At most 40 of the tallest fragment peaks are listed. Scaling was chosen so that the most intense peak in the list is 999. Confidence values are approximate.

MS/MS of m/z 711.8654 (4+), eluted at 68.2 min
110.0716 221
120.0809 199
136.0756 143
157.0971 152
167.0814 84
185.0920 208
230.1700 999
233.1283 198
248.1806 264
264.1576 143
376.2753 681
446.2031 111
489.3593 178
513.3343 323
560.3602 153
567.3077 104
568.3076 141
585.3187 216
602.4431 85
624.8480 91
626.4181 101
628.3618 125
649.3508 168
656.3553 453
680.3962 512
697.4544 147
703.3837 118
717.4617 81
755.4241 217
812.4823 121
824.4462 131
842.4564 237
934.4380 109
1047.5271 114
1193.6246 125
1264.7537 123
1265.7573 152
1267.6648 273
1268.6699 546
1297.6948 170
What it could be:
1. [TMT6plex]-GGPGSAVSPYPSFNPSSDVDALHK[TMT6plex], high, 90%
Chemical formula: C121[13C]8H196N30[15N]2O40
Intensity explained: 61%
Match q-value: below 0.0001
Protein match: Annexin A1 (ANXA1, Q8HZM6)
Fragment ions:
110.07	imm H
120.08	imm F
136.08	imm Y
157.10	SP-CO internal
167.08	SP-H2O internal
185.09	SP internal
230.17	intact tag
376.28	y1
446.20	PSFN internal
513.33	y2
567.31	b5-H2O
585.32	b5
626.42	y3
628.36	a6
649.35	y10++
656.36	b6
697.45	y4
755.42	b7
812.48	y5
824.45	b8-H2O
842.46	b8
1297.69	y10

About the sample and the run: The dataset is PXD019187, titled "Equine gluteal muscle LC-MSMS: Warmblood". The specimen is from Equus caballus. The study asks which molecular changes drive myofibrillar myopathy (MFM) in Warmblood horses. Gluteus medius biopsies from 5 MFM and 4 control Warmblood horses were profiled by TMT10 quantitative proteomics alongside a separate mRNA-seq dataset. Recorded for this sample: strain: Warmblood; material: gluteus medius muscle; mixed groups: myofibrillar myopathy and control horses in one TMT10 set; extract: RIPA buffer protein extract, tryptic peptides. Proteolytic enzyme: trypsin. Measurements were performed with Q Exactive HF as the instrument.